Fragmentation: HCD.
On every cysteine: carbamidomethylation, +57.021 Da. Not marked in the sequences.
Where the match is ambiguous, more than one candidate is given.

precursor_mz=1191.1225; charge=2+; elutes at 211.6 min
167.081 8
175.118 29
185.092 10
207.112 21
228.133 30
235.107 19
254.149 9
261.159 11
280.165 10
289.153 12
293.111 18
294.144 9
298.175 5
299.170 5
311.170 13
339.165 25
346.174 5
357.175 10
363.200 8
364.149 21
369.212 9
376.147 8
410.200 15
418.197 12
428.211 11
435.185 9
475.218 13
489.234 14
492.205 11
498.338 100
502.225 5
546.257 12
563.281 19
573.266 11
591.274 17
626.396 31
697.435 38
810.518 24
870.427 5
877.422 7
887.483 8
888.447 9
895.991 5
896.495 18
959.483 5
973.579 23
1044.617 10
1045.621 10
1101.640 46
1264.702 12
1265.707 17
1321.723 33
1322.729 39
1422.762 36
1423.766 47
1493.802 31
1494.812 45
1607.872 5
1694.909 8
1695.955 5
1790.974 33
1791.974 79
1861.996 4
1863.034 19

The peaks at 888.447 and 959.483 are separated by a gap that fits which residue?
Measured gap 71.036 versus residue mass 71.037: a match to alanine (A).

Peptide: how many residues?
Its length is 23 residues.

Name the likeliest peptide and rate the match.
- GVAYEAPSLATGYGAYLAQPLLR | 0.95

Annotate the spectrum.
498.338 → y4
1423.766 → y13 M+1
1101.640 → y10
1494.812 → y14 M+1
1322.729 → y12 M+1
697.435 → y6
1422.762 → y13
1790.974 → y17
1321.723 → y12
626.396 → y5
1493.802 → y14
228.133 → b3
175.118 → y1
810.518 → y7
973.579 → y8
364.149 → AYE internal
207.112 → AY-28 internal
563.281 → a6
235.107 → AY internal
293.111 → YE internal
1265.707 → y11 M+1
591.274 → b6
1264.702 → y11
573.266 → b6-18
280.165 → PSL-18 internal
185.092 → PS internal
1045.621 → y9 M+1
1044.617 → y9
369.212 → APSL internal
888.447 → b9
435.185 → AYEA internal
887.483 → y17-17^2
167.081 → PS-18 internal
870.427 → b9-18
895.991 → y17^2
959.483 → b10
502.225 → b5-18
298.175 → PSL internal
1861.996 → y18

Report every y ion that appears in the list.
y1, y4, y5, y6, y7, y8, y9, y10, y11, y12, y13, y14, y17 and y18.

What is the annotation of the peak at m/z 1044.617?
m/z 1044.617 is assigned as y9, that is, the last 9 residues (AYLAQPLLR), charge 1+.

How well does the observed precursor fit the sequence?
Theory gives m/z 1191.1286; the error is then -5.1 ppm.